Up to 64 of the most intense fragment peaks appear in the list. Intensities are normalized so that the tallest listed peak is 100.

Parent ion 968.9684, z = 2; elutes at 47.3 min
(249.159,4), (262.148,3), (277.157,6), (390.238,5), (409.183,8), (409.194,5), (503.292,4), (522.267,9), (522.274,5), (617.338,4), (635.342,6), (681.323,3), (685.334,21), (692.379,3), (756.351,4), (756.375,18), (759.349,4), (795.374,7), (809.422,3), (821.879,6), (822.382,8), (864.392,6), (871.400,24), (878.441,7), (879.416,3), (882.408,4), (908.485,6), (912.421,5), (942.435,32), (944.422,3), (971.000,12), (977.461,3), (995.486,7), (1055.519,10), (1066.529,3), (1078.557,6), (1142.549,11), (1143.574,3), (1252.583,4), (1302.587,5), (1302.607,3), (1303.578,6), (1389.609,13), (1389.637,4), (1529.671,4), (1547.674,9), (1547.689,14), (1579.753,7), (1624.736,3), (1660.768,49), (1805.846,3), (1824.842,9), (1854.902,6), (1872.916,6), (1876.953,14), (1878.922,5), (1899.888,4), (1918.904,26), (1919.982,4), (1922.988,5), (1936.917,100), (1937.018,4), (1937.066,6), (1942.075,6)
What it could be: {"LYLGTSC[Carbamidomethyl]SLADAYLM[Oxidation]SR": 0.99}
Molecular formula: C83H133N21O28S2
Cleavages seen: 14 of 16
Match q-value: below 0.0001
Precursor neutral mass: 1935.922 Da
Order taken from the database: G4-T5, S16-R17
Fragment annotation: parent (1936.917) | y(15) (1660.768) | y(8) (942.435) | y(7) (871.400) | y(5) (685.334) | y(6) (756.375) | y(14) (1547.689) | y(12) (1389.609) | y(10) (1142.549) | y(9) (1055.519) | y(15)-17^2 (822.382) | y(3) (409.183) | b(9) (995.486) | y(8)-64 (878.441) | b(7) (795.374) | y(15)-18^2 (821.879) | b(6) (635.342) | b(2) (277.157) | y(10)-64 (1078.557) | b(8)-18 (864.392) | y(4) (522.274) | b(3) (390.238) | y(16)^2 (912.421) | y(11) (1302.587) | b(8) (882.408) | y(14)-18 (1529.671) | b(12) (1252.583) | b(6)-18 (617.338) | a(2) (249.159) | y(2) (262.148) | y(16)-18 (1805.846) | b(10) (1066.529) | b(9)-18 (977.461)

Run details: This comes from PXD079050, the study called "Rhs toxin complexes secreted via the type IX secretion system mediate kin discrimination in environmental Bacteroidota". Sampled organism(s): Chryseobacterium nematophagum. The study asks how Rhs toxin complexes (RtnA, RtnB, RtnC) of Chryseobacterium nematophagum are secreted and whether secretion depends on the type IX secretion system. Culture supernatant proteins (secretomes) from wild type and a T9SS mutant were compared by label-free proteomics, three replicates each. Recorded for this sample: material: culture supernatant (secreted proteins); genotype: wild type; time: overnight culture; extract: TCA precipitation. Peptides were produced with trypsin as the protease. Mass spectrometer: timsTOF HT.